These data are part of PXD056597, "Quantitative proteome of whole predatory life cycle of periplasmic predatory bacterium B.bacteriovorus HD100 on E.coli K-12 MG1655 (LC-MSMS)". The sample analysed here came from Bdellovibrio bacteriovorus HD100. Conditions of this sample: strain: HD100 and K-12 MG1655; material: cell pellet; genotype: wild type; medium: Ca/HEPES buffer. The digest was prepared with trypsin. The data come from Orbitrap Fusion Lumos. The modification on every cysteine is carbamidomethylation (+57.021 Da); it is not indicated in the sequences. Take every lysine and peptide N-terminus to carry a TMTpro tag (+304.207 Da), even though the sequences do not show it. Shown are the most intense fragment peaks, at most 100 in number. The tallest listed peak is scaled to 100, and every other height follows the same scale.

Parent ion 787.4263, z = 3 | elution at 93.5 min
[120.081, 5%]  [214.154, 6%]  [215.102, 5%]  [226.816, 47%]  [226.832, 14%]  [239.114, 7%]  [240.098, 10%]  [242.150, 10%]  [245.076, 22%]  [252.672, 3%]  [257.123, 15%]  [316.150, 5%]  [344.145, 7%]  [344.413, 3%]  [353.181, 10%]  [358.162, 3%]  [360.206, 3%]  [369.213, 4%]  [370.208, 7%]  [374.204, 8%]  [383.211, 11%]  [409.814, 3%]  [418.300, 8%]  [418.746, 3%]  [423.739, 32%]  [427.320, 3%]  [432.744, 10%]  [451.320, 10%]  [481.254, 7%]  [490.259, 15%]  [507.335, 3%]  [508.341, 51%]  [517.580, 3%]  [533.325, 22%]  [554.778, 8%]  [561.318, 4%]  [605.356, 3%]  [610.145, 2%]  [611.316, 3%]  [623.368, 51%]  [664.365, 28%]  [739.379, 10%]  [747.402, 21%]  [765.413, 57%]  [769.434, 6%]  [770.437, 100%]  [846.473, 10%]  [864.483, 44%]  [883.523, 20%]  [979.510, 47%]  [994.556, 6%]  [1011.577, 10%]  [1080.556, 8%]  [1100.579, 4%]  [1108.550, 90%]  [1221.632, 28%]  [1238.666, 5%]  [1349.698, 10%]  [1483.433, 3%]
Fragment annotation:
y1 +K	451.320
y2 +G	508.341
y3 +D	623.368
y4 +F	770.437
y5 +I	883.523
y6 +Q	1011.577
b1 +L	418.300
b2 +D	533.325
b3 +M	664.365
b4 +T	765.413
b5 +V	864.483
b6 +D	979.510
b7 +E	1108.550
b8 +L	1221.632
b9 +Q	1349.698
y3-H2O	605.356
y6-NH3	994.556
y7-H2O²⁺	561.318
b4-H2O	747.402
b5-H2O	846.473
a7	1080.556
int LQ-CO	214.154
int VD	215.102
int LQ	242.150
int DE	245.076
int QQ	257.123
int TVD	316.150
int VDE	344.145
int DEL	358.162
int LQQ	370.208
immonium F	120.081
Sequence: LDMTVDELQQIFDGK
Posterior probability: 99%
Formula: C92[13C]14H172N20[15N]4O33S; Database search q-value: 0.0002; Order not fixed by the main ion series: none